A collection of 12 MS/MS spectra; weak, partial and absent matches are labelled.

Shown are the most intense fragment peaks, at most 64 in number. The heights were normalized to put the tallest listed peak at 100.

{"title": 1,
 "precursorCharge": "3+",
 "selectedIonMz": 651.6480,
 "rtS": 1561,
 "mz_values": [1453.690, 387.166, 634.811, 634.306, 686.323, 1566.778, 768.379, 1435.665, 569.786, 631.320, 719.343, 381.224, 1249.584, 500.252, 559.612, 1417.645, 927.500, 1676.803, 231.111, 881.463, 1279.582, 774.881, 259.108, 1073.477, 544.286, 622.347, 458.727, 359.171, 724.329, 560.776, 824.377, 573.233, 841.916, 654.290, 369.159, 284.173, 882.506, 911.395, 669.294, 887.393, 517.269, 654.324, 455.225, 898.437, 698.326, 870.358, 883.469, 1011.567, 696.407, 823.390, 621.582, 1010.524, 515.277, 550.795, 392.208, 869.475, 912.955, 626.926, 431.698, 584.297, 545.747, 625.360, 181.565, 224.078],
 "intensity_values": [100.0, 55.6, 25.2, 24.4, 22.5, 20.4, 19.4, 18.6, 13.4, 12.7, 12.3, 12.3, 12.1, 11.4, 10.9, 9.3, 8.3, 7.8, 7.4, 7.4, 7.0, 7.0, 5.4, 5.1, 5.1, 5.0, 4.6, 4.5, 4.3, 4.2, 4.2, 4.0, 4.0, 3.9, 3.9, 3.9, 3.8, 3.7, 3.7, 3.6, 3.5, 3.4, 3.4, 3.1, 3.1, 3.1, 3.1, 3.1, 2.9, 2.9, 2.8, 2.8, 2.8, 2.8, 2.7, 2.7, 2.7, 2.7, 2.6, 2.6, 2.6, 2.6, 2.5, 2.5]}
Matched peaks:
y2	284.173
y3	381.224
y4	544.286
y5	631.320
y6	768.379
y7	881.463
y9²⁺	569.786
y10²⁺	634.306
y11	1453.690
y12	1566.778
b2	259.108
b3	387.166
b4	500.252
b5	686.323
y9-H2O²⁺	560.776
y10-H2O	1249.584
y11-H2O	1435.665
y12-H2O²⁺	774.881
y13-H2O	1676.803
b3-H2O	369.159
a2	231.111
a3	359.171
internal WEEQ	573.233
y10²⁺ 13C	634.811
Likeliest peptide: [-18.0106]-EFQLWEEQLHSYPHK - moderate
Measured neutral mass: 1951.922 Da

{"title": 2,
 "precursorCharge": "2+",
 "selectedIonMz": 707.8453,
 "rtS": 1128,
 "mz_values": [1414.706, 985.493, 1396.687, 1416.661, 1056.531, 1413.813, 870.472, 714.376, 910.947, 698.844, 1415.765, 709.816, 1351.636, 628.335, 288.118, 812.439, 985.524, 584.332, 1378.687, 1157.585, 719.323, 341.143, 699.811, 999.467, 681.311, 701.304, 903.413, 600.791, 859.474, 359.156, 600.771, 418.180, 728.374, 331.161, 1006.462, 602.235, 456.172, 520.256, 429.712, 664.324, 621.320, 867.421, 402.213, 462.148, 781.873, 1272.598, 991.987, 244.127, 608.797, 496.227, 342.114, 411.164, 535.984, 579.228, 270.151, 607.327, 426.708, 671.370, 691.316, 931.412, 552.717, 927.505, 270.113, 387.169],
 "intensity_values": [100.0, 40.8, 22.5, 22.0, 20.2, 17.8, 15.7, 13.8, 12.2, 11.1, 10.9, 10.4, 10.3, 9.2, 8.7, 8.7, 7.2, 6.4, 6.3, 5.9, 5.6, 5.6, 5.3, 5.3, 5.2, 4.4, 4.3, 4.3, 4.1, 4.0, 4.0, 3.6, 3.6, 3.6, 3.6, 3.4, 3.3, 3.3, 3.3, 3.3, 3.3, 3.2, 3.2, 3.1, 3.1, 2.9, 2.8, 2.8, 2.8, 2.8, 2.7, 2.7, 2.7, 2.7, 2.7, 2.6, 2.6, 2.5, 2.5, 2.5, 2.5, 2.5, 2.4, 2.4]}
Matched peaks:
y6	714.376
y8	870.472
y9	985.493
y10	1056.531
y11	1157.585
y12	1272.598
b4	359.156
b7	602.235
b8	701.304
y10-NH3²⁺	520.256
b4-H2O	341.143
a4	331.161
parent-H2O²⁺	698.844
internal ADT	288.118
Likeliest peptide: AADTAN[+0.9840]GVELEAPR - very high
Protein's organism: Mus musculus | Measured neutral mass: 1413.676 Da | Residues the ladder does not order: E9-R14

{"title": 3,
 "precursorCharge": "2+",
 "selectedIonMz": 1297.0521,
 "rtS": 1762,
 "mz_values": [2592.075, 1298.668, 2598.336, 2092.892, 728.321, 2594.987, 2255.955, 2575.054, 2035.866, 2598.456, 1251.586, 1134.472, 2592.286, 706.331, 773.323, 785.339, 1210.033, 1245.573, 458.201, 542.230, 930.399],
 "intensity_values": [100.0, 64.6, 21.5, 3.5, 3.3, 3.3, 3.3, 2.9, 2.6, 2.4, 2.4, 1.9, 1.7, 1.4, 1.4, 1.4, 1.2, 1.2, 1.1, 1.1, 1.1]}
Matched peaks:
y6	706.331
y11	1134.472
y20	2035.866
y21	2092.892
y22	2255.955
b7	728.321
b8	785.339
b9-H2O	930.399
Likeliest peptide: SSYYGGLGYGYGSFGGPGC[+57.0215]GC[+57.0215]NSIR - high
Protein's organism: Mus musculus | Measured neutral mass: 2592.090 Da | Residues the ladder does not order: S1-Y3, G6-L7, Y9-F14, G15-C19, G20-R25

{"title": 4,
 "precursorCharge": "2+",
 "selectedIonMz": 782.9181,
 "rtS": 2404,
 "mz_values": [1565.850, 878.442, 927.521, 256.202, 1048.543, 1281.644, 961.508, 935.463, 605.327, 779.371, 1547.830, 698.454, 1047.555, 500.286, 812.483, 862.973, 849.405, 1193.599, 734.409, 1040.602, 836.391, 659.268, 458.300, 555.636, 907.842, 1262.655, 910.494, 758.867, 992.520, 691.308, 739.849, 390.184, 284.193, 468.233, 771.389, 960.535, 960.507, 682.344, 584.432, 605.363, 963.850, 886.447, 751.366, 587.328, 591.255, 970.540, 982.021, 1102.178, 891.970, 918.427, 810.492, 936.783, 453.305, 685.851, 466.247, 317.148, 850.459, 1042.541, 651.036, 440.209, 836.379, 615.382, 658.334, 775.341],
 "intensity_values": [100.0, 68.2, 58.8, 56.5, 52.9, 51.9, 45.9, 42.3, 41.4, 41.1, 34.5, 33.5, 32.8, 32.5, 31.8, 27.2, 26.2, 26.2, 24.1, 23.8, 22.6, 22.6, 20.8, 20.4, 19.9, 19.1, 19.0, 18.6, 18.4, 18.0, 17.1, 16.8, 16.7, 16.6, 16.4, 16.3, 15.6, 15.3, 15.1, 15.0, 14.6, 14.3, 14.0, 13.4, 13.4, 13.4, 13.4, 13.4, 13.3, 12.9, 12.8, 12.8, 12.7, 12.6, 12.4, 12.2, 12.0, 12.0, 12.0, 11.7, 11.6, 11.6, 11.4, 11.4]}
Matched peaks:
y4	458.300
y5	605.363
y6	734.409
y8	960.507
y9	1047.555
y11	1281.644
b2	284.193
b5	605.327
b4-H2O	500.286
b5-H2O	587.328
a2	256.202
Likeliest peptide: [+57.0215]-LLSFSPEEFPTLK - moderate
Measured neutral mass: 1563.822 Da

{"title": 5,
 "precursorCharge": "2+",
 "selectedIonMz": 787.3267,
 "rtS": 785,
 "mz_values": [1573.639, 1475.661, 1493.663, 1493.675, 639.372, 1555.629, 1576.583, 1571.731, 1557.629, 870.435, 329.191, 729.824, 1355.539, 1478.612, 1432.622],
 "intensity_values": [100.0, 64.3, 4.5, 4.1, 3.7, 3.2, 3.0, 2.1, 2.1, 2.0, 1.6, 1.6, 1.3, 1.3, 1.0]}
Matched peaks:
y3	329.191
y6	639.372
y8	870.435
y12	1355.539
parent	1573.639
Likeliest peptide: AFSC[+57.0215]AS[+79.9663]AC[+57.0215]GPRPGR - low; or AFS[+79.9663]C[+57.0215]ASAC[+57.0215]GPRPGR - low
The site of the modification is ambiguous.
Measured neutral mass: 1572.639 Da

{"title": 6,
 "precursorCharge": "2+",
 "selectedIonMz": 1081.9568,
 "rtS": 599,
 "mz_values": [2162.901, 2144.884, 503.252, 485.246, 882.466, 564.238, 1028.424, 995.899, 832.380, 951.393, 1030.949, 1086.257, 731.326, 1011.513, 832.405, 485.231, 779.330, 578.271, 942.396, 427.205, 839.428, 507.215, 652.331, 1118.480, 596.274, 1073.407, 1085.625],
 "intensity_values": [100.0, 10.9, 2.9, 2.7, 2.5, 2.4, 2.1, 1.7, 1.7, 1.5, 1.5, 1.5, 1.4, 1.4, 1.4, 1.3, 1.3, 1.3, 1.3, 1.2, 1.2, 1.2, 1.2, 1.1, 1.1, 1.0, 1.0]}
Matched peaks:
y5	596.274
y9	1028.424
y18²⁺	951.393
b5	503.252
b8	731.326
b9	832.380
y5-H2O	578.271
y18-H2O²⁺	942.396
b5-H2O	485.231
b12-NH3	1118.480
parent	2162.901
Likeliest peptide: SSSQLGGNTESSESSETC[+71.0371]SSK - very low
Measured neutral mass: 2161.899 Da

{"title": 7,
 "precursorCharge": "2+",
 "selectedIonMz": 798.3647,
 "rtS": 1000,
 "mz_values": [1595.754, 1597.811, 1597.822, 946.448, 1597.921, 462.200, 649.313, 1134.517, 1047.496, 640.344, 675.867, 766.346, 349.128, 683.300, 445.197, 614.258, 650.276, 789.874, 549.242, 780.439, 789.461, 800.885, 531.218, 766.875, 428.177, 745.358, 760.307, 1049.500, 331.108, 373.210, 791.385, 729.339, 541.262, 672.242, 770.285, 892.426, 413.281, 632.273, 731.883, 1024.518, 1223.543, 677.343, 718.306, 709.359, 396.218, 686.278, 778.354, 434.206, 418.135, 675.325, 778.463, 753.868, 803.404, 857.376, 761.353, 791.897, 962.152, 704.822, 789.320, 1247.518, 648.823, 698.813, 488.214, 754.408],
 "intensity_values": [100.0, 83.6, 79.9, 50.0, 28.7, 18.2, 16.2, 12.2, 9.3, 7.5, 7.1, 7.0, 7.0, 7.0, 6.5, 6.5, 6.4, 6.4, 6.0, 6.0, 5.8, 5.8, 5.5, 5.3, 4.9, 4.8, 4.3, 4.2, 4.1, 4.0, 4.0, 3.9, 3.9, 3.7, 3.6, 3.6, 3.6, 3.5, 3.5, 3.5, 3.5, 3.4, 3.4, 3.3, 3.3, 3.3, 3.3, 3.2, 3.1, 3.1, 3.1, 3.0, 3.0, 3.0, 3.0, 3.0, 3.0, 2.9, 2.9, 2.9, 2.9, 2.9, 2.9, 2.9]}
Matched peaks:
y5	649.313
y6	778.354
y8	946.448
y9	1047.496
y10	1134.517
b4	462.200
b5	549.242
b6	650.276
b3-H2O	331.108
b5-H2O	531.218
b6-H2O	632.273
b7-H2O	729.339
a4	434.206
Likeliest peptide: TSC[+57.0215]ISTPAQ[+0.9840]VTC[+57.0215]NR - moderate
Measured neutral mass: 1594.715 Da

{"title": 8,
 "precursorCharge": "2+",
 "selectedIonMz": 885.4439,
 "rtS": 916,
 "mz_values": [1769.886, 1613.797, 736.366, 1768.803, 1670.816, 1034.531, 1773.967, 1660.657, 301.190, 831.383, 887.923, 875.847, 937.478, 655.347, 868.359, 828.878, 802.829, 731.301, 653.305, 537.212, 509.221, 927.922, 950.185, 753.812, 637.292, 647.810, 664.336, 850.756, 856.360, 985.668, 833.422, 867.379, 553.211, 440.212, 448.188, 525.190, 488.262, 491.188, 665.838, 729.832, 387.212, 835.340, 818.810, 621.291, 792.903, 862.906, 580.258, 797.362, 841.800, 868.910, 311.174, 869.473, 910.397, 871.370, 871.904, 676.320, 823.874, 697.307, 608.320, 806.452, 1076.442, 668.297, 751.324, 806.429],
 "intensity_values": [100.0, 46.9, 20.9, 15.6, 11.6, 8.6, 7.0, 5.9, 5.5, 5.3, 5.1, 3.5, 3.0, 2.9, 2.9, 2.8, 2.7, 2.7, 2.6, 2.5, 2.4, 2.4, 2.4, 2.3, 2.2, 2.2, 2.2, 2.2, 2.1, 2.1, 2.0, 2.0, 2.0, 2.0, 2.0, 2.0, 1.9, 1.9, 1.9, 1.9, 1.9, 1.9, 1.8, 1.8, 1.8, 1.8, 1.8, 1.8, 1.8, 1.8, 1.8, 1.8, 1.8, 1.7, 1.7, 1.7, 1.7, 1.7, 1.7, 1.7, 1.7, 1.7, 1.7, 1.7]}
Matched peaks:
y3	301.190
y7	655.347
y11	937.478
y12	1034.531
y16²⁺	665.838
y19	1613.797
y20	1670.816
b5	440.212
b9	736.366
b10	833.422
y15-H2O²⁺	608.320
parent	1769.886
Likeliest peptide: VGP[+15.9949]P[+15.9949]GPAGAPGPAGPAGEPGK - very low
Measured neutral mass: 1768.873 Da

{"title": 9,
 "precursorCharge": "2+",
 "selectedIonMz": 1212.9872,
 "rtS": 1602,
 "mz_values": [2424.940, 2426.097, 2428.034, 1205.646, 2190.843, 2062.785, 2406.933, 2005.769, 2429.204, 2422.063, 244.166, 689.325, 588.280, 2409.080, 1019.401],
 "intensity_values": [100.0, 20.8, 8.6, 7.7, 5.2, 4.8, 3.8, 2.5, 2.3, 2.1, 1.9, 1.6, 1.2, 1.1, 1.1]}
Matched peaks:
y2	244.166
y8	1019.401
y17	2005.769
y18	2062.785
y19	2190.843
b6	588.280
b7	689.325
parent	2424.940
Likeliest peptide: AYQGPATGDDDEWDEDWDDPK - high
Protein's organism: Mus musculus | Measured neutral mass: 2423.960 Da | Residues the ladder does not order: A1-Y2, P5-A6, G8-W13, D14-D19, P20-K21

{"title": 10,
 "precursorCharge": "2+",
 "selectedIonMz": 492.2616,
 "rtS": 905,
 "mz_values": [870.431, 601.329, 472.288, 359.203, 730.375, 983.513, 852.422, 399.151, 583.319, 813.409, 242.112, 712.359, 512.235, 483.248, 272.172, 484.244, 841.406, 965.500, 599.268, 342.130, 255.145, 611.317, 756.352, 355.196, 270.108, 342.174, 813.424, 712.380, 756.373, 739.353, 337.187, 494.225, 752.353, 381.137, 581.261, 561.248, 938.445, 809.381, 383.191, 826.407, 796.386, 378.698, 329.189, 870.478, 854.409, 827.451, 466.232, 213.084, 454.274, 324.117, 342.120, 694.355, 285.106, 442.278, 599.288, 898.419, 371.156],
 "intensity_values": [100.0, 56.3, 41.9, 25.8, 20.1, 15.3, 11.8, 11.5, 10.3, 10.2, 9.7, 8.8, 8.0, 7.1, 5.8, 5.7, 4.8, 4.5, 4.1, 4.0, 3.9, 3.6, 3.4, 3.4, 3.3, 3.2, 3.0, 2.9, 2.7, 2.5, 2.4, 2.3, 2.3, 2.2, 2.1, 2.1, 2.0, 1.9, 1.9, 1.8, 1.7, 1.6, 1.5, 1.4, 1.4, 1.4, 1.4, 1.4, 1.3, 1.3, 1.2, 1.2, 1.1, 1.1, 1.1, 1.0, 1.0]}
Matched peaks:
y2	272.172
y3	359.203
y4	472.288
y5	601.329
y6	730.375
y7	813.409
y8	870.431
b4	383.191
b5	512.235
b7	712.359
y2-NH3	255.145
y3-NH3	342.174
y4-H2O	454.274
y5-H2O	583.319
y7-NH3	796.386
y8-H2O	852.422
b5-H2O	494.225
a4	355.196
a5	484.244
parent	983.513
internal GT[-18.0106]E	270.108
internal T[-18.0106]EE-H2O	324.117
internal T[-18.0106]EE	342.130
internal GT[-18.0106]EE	399.151
Likeliest peptide: LGT[-18.0106]EEISPR - low; or LGTE[-18.0106]EISPR - very low
The site of the modification is ambiguous.
Protein's organism: Mus musculus | Measured neutral mass: 982.509 Da

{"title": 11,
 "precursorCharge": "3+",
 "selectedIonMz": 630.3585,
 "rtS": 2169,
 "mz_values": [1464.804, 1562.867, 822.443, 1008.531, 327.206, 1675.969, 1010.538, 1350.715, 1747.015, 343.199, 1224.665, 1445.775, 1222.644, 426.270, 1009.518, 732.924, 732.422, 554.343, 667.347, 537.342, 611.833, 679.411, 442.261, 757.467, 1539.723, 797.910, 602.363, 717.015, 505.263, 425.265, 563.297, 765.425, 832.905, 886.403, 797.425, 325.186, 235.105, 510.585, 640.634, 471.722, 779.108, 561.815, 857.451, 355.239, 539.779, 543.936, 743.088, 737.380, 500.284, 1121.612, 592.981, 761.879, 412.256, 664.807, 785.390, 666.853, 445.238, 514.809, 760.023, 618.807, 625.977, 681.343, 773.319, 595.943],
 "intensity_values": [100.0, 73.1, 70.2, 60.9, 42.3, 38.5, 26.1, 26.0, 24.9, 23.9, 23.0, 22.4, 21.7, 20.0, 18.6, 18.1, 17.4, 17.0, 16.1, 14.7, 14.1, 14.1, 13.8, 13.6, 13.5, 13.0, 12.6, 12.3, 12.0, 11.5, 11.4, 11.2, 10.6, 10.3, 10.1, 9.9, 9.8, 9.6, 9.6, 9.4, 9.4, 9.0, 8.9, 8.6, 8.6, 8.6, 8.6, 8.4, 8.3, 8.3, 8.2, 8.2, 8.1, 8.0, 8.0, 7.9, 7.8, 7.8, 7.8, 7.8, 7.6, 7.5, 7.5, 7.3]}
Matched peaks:
y4	602.363
y5	765.425
y6	822.443
y7	1008.531
y8	1121.612
y9	1222.644
y9²⁺	611.833
y10	1350.715
y12	1562.867
y13	1675.969
b4	327.206
b5	426.270
y10-H2O²⁺	666.853
y10-NH3²⁺	667.347
y11-H2O	1445.775
internal LQT-H2O	325.186
internal LQT	343.199
Likeliest peptide: AAALVLQTIWGYK[+57.0215]ELR - low; or AAALVLQTIWGYKE[+57.0215]LR - very low
The site of the modification is ambiguous.
Measured neutral mass: 1888.054 Da

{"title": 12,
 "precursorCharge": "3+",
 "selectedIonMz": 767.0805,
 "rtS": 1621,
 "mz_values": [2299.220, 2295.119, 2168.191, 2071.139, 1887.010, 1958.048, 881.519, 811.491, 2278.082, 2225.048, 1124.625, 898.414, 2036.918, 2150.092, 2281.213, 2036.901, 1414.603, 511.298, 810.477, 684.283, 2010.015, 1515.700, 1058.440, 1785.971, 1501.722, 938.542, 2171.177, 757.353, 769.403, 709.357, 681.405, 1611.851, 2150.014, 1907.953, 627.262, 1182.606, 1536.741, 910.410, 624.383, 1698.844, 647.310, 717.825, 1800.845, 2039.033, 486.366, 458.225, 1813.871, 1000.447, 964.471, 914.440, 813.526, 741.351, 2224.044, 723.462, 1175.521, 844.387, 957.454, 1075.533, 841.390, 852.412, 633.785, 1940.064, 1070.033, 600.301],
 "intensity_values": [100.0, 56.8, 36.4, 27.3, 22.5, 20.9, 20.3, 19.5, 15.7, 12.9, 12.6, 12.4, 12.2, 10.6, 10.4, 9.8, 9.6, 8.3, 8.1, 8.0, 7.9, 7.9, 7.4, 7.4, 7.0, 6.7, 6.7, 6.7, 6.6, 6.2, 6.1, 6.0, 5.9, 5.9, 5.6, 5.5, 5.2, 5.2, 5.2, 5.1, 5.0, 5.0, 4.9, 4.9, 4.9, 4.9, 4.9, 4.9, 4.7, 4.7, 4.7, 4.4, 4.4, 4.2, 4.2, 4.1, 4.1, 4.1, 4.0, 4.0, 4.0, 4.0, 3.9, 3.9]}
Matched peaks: none made
Likeliest peptide: not identified
Measured neutral mass: 2298.220 Da

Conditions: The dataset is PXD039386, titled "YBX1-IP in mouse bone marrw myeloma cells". Biological source: Mus musculus. The sample: material: bone marrow myeloma cells; treatment: immunoprecipitation with anti-YBX1 antibody; extract: YBX1 immunoprecipitate, in-gel trypsin digest. enzyme=trypsin. How were the spectra acquired? On Q Exactive HF, using CID.